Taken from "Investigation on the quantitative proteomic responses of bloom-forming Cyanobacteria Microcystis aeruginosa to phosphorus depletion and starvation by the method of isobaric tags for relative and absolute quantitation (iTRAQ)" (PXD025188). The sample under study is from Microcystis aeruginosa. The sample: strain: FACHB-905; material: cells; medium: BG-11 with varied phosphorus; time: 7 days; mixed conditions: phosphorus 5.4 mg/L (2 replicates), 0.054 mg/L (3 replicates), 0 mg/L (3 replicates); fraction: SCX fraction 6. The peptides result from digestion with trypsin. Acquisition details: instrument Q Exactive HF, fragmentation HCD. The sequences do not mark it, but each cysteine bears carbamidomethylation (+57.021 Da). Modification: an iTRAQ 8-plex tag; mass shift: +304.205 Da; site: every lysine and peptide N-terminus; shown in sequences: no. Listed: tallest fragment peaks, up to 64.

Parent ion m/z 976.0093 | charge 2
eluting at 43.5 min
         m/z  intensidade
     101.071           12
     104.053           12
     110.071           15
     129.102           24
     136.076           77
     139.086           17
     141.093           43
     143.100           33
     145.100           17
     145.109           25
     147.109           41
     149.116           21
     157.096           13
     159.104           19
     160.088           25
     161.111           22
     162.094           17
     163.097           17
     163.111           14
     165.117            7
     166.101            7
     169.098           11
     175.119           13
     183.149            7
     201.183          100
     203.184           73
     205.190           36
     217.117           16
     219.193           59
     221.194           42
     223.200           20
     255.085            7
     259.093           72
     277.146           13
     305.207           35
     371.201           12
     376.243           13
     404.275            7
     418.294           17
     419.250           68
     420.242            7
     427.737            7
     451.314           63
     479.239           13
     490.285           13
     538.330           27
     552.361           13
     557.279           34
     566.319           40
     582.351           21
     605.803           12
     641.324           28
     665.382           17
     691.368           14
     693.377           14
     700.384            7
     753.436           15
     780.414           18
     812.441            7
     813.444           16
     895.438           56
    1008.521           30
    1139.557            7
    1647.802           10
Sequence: NFVDDLMTQ[Deamidated]MK
How sure: 0.90
Also possible: NFVDDLMTQMK via the M+1 peak 0.05
Either deamidation, or the instrument picked a heavier isotope.
PTMs: deamidation on Q9
Formula: C71[13C]14H139N19[15N]2O26S2
Theoretical neutral mass: 1950.0052 Da
Error: -0.6 ppm
Explained intensity: 24%
Cleavages seen: 9 of 10
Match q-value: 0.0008
Protein: Phasin family protein (MAE_54370, B0JGJ3)
Protein's organism: Microcystis aeruginosa
Observed mass: 1950.004 Da
Residues whose order the peaks leave open: T8-Q9
Annotated peaks for the first candidate: 104.053 imm M; 305.207 tag ion; 419.250 b1; 451.314 y1; 566.319 b2; 582.351 y2; 665.382 b3; 780.414 b4; 812.441 y4; 895.438 b5; 1008.521 b6; 1139.557 b7